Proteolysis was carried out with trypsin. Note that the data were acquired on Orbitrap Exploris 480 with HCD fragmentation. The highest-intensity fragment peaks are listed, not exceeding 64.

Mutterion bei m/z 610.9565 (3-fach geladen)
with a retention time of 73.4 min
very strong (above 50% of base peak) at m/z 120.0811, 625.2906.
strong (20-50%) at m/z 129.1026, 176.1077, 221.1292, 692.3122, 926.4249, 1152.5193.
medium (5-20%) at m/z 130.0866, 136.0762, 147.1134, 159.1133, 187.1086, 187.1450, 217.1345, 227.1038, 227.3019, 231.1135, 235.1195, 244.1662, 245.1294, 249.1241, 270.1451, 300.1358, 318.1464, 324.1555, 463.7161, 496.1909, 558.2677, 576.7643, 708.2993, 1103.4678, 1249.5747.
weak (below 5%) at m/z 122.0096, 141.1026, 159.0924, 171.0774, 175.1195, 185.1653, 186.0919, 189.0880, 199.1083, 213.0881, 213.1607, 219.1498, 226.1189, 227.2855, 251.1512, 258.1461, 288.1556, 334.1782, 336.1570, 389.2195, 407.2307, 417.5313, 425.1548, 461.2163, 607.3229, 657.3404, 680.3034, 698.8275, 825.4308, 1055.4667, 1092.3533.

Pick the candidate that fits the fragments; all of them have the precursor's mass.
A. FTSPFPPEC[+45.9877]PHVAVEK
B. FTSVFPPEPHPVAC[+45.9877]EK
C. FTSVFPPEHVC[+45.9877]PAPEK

Choose B, FTSVFPPEPHPVAC[+45.9877]EK. b and y ions matched to peaks: 3 for A, 14 for B and 12 for C.

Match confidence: very high, 99%
Assigned peaks: 120.0811 Imm-F; 129.1026 y1-H2O; 130.0866 y1-NH3; 147.1134 y1; 159.1133 internal-SV-CO; 171.0774 internal-TS-H2O; 187.1086 internal-SV; 189.0880 internal-TS; 199.1083 internal-PE-CO; 217.1345 internal-FP-CO; 221.1292 a2; 227.1038 internal-PE; 231.1135 b2-H2O; 235.1195 internal-PH; 245.1294 internal-FP; 249.1241 b2; 258.1461 y2-H2O; 270.1451 internal-TSV-H2O; 288.1556 internal-TSV; 318.1464 b3-H2O; 324.1555 internal-PPE; 334.1782 internal-SVF; 336.1570 b3; 425.1548 y3; 461.2163 internal-PEPH; 463.7161 y8^2+; 496.1909 y4; 558.2677 internal-PPEPH; 576.7643 y10^2+; 625.2906 y11^2+; 657.3404 internal-PEPHPV; 692.3122 y6; 698.8275 y12^2+; 926.4249 y8; 1055.4667 y9; 1152.5193 y10; 1249.5747 y11